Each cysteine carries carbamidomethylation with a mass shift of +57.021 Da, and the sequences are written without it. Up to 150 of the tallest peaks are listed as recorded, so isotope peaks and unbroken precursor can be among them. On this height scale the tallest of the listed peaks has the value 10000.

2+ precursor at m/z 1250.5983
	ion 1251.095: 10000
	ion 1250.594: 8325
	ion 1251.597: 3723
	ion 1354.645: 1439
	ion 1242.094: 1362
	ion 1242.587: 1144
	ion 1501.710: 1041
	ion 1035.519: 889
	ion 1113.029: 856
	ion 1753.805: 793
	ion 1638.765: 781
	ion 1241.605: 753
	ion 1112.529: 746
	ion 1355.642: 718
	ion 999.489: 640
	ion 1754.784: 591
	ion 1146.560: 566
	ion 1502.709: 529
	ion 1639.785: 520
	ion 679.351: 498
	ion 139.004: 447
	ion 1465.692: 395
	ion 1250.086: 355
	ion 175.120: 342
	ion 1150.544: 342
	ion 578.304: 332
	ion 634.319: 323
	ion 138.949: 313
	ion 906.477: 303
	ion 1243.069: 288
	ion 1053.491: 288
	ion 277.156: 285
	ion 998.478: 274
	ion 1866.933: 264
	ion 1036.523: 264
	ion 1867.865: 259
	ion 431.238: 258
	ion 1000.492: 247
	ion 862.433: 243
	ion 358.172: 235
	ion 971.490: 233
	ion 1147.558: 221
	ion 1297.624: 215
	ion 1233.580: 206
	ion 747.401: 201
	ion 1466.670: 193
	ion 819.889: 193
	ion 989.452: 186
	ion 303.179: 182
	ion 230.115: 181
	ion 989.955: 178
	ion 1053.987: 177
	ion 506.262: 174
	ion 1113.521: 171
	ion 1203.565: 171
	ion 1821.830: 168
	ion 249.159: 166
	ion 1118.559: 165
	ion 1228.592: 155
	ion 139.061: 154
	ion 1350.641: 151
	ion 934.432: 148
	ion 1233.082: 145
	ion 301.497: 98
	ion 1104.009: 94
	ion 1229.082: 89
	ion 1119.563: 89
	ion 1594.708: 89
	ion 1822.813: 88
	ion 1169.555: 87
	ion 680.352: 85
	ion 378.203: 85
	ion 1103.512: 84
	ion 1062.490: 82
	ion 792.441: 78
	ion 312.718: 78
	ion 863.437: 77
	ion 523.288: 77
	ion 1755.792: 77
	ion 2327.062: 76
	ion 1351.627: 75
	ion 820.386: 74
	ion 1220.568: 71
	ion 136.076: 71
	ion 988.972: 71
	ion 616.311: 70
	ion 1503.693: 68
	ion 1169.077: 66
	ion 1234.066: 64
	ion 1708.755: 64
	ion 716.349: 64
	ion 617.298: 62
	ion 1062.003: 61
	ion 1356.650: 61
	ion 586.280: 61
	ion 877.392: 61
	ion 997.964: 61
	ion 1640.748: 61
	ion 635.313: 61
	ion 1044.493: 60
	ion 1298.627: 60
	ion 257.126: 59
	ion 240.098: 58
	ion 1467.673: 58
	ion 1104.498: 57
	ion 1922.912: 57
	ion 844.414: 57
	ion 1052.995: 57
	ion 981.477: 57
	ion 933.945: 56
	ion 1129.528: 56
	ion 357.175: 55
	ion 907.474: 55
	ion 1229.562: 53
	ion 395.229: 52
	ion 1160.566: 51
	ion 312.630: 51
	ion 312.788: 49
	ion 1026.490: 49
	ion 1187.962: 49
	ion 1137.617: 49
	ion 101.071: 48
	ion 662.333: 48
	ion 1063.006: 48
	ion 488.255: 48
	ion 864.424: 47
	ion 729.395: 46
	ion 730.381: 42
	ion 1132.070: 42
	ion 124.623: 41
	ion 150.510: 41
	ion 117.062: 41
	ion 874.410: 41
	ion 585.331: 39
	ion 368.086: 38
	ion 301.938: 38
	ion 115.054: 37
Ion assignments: 101.07 (Imm-Q); 136.08 (Imm-Y); 175.12 (y(1)); 230.12 (internal TQ); 249.16 (a(2)); 257.13 (internal QQ); 277.16 (b(2)); 303.18 (y(2)); 357.18 (internal QID); 358.17 (internal TQQ); 378.20 (b(3)); 431.24 (y(3)); 488.26 (b(4)-H2O); 506.26 (b(4)); 578.30 (y(4)); 616.31 (b(5)-H2O); 617.30 (b(5)-NH3); 634.32 (b(5)); 662.33 (y(5)-NH3); 679.35 (y(5)); 680.35 (y(5) iso1); 729.40 (b(6)-H2O); 730.38 (b(6)-NH3); 747.40 (b(6)); 792.44 (y(6)); 819.89 (y(13)++); 820.39 (y(13)++ iso1); 844.41 (b(7)-H2O); 862.43 (b(7)); 863.44 (b(7) iso1); 877.39 (y(14)++); 906.48 (y(7)); 907.47 (y(7) iso1); 933.95 (y(15)++); 981.48 (b(8)-H2O); 988.97 (y(16)-H2O++); 989.45 (y(16)-NH3++); 989.96 (y(16)-NH3++ iso1); 997.96 (y(16)++); 999.49 (b(8)); 1000.49 (b(8) iso1); 1026.49 (b(17)-H2O++); 1035.52 (y(8)); 1036.52 (y(8) iso1); 1053.00 (y(17)-H2O++); 1053.49 (y(17)-NH3++); 1053.99 (y(17)-NH3++ iso1); 1062.00 (y(17)++); 1103.51 (y(18)-H2O++); 1104.01 (y(18)-H2O++ iso1); 1112.53 (y(18)++); 1113.03 (y(18)++ iso1); 1113.52 (y(18)++ iso2); 1118.56 (a(9)); 1119.56 (a(9) iso1); 1129.53 (b(9)-NH3); 1146.56 (b(9)); 1147.56 (b(9) iso1); 1150.54 (y(9)); 1160.57 (y(19)-NH3++); 1169.08 (y(19)++); 1203.57 (b(10)); 1241.61 (p-H2O++); 1242.09 (p-NH3++); 1242.59 (p-NH3++ iso1); 1250.59 (p++); 1251.10 (p++ iso1); 1251.60 (p++ iso2); 1297.62 (y(10)); 1298.63 (y(10) iso1); 1350.64 (b(11)); 1354.65 (y(11)); 1355.64 (y(11) iso1); 1356.65 (y(11) iso2); 1465.69 (b(12)); 1501.71 (y(12)); 1502.71 (y(12) iso1); 1594.71 (b(13)); 1638.77 (y(13)); 1708.76 (b(14)); 1753.81 (y(14)); 1821.83 (b(15)); 1922.91 (b(16))
Possible identities:
* YLTQQIDHFGFDENLTFQQR [almost certain]
Molecular formula: C113H162N30O35 | Precursor mass error: +0.1 ppm | Bonds covered: 19 of 19 | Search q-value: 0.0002 | Taxon: Gallus gallus

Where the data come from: Cleaved with trypsin. Instrument used: Q Exactive. Fragmentation used: HCD.